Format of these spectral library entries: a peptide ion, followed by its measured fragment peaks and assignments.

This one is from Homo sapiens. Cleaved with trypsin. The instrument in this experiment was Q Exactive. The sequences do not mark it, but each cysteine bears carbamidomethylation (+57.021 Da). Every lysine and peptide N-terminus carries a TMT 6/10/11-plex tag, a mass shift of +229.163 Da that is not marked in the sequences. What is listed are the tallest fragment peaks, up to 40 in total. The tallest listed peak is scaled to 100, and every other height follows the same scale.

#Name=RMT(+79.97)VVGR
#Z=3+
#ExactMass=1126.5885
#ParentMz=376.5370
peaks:
112.087 <24> immonium R-NH3
115.087 <18>
116.070 <19>
155.118 <23>
158.092 <38> y1-NH3
172.108 <12>
172.628 <19>
175.119 <61> y1
179.642 <16>
183.112 <10>
193.639 <95> b1++
215.114 <39> y2-NH3
230.170 <16> cleaved tag
232.140 <60> y2
245.162 <37>
247.196 <12>
271.154 <12>
295.685 <15>
300.678 <65> b3-H3PO4++
313.704 <14>
314.182 <15> y3-NH3
327.701 <34>
331.208 <100> y3
336.214 <29>
341.250 <17>
343.877 <75> p-H3PO4+++
344.249 <20>
349.881 <59>
369.244 <64>
385.749 <10>
412.286 <13>
430.276 <46> y4
437.264 <11>
438.253 <20>
467.264 <11>
472.289 <12>
500.284 <27> b2-NH3
513.314 <22> y5-H3PO4
583.323 <23>
644.354 <16> y6-H3PO4
//
Est. probability: 99%